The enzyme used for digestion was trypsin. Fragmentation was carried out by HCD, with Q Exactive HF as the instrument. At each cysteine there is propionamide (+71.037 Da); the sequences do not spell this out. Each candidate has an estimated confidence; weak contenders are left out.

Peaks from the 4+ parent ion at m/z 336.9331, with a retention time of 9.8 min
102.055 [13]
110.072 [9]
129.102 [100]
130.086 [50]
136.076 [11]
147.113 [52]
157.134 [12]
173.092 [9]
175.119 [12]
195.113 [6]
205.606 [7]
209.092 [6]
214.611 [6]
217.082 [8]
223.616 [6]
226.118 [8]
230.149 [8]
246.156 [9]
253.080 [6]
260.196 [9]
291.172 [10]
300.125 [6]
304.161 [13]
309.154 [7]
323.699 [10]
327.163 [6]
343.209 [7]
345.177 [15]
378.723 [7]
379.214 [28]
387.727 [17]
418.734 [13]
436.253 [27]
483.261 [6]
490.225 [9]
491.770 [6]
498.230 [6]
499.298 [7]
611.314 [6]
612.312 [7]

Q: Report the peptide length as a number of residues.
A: 11 residues.

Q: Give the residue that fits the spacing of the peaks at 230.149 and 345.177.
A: Difference 115.028, in line with aspartate (D) (residue mass 115.027).

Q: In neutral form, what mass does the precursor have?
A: 1343.703 Da, the result of (m/z minus 1.00728) times 4.

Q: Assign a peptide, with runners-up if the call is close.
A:
- TKDEPQRETLK | near certain, 99%

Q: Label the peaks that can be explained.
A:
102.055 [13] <E immonium>
110.072 [9] <unassigned>
129.102 [100] <y1-18>
130.086 [50] <y1-17>
136.076 [11] <unassigned>
147.113 [52] <y1>
157.134 [12] <unassigned>
173.092 [9] <b3(2+)>
175.119 [12] <unassigned>
195.113 [6] <unassigned>
205.606 [7] <unassigned>
209.092 [6] <unassigned>
214.611 [6] <unassigned>
217.082 [8] <unassigned>
223.616 [6] <unassigned>
226.118 [8] <internal-PQ>
230.149 [8] <b2>
246.156 [9] <unassigned>
253.080 [6] <unassigned>
260.196 [9] <y2>
291.172 [10] <y7(3+)>
300.125 [6] <unassigned>
304.161 [13] <unassigned>
309.154 [7] <unassigned>
323.699 [10] <y5(2+)>
327.163 [6] <b3-18>
343.209 [7] <unassigned>
345.177 [15] <b3>
378.723 [7] <y6-18(2+)>
379.214 [28] <y6-17(2+)>
387.727 [17] <y6(2+)>
418.734 [13] <unassigned>
436.253 [27] <y7(2+)>
483.261 [6] <unassigned>
490.225 [9] <unassigned>
491.770 [6] <y8-18(2+)>
498.230 [6] <unassigned>
499.298 [7] <unassigned>
611.314 [6] <unassigned>
612.312 [7] <internal-PQRET>

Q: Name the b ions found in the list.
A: b2 and b3.

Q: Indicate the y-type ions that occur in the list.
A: y1, y2, y5, y6 and y7.

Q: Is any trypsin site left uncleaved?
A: 2 left uncut: after K2 and R7.